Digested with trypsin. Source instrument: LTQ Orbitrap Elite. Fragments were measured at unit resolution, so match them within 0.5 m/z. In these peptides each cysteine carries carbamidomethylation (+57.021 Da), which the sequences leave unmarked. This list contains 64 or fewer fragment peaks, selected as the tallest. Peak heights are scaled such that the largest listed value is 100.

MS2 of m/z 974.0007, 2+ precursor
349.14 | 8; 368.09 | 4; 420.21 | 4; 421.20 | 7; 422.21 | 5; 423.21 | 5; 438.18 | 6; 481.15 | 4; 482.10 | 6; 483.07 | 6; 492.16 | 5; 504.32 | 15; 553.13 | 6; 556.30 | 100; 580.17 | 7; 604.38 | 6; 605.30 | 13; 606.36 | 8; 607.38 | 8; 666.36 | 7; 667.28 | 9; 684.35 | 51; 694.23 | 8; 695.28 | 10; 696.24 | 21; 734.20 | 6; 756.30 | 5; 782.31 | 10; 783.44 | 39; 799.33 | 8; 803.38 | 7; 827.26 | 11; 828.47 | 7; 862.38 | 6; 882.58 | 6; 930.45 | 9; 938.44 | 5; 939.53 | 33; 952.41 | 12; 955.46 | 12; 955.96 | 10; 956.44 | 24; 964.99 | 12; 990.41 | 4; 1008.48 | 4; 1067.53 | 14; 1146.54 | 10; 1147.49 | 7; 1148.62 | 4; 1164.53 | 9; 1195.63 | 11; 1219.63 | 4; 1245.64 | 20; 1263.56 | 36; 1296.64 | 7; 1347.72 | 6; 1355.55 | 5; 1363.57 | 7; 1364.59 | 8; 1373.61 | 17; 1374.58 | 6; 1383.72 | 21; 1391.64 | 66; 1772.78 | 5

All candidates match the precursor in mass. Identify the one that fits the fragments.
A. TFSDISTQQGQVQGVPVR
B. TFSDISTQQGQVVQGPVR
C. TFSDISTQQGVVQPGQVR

Candidate C, TFSDISTQQGVVQPGQVR. Matched b and y ions per candidate: 8 for A, 10 for B and 14 for C.

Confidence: 99%
Peak annotations: a4 at 423.21; y5 at 556.30; y6-H2O at 666.36; y6-NH3 at 667.28; y6 at 684.35; b7-H2O at 734.20; y7 at 783.44; b8-H2O at 862.38; y8 at 882.58; y9 at 939.53; parent-H2O^2+ at 964.99; b9-H2O at 990.41; b9 at 1008.48; y10 at 1067.53; b11-H2O at 1146.54; b11 at 1164.53; y11 at 1195.63; b12-H2O at 1245.64; b12 at 1263.56; y12 at 1296.64; a13 at 1363.57; b13-H2O at 1373.61; y13 at 1383.72; b13 at 1391.64; b17 at 1772.78